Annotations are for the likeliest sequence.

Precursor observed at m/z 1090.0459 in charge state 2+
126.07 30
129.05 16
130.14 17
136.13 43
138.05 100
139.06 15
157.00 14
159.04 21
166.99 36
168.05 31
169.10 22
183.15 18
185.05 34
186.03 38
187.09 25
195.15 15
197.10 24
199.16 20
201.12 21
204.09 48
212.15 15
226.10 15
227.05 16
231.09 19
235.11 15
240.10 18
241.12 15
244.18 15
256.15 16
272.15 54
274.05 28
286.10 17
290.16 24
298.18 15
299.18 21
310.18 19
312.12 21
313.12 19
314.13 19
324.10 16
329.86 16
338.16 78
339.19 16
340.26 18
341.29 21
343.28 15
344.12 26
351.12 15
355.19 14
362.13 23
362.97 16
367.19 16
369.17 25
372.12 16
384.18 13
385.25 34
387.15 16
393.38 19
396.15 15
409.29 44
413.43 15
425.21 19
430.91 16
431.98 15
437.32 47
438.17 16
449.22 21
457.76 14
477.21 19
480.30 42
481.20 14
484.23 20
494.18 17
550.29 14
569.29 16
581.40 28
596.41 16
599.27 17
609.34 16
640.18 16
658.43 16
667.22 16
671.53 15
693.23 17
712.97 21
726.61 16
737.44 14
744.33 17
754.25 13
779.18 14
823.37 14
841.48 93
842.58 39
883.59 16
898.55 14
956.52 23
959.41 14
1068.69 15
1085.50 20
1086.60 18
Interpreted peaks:
- y3 +FVK, 393.38
- y4 +S, 480.30
- y5 +T, 581.40
- y6 +Y, 744.33
- y7 +P, 841.48
- y8 +D, 956.52
- y9 +E, 1085.50
- b3 +[Ammonia-loss]-QIL, 338.16
- b4 +V, 437.32
- b6 +GD, 609.34
- y1-NH3, 130.14
- b5-NH3, 477.21
- a2, 197.10
- a3, 310.18
- a4, 409.29
- immonium Y, 136.13
- b4 iso1, 438.17
- y4 iso1, 481.20
- y7 iso1, 842.58
Rank 1: [Ammonia-loss]-QILVGDIGDTVEDPYTSFVK 0.99
Modifications: ammonia loss on the N-terminus
Formula: C99H151N21O34
Monoisotopic mass: 2178.0732 Da
Mass error: +1.8 ppm
Intensity explained: 27%
Protein: Cofilin-2 (Cfl2, P45591)

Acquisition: Sampled organism(s): Mus musculus. Recorded on Orbitrap Fusion Lumos. Expect fragment mass errors of up to 0.5 m/z.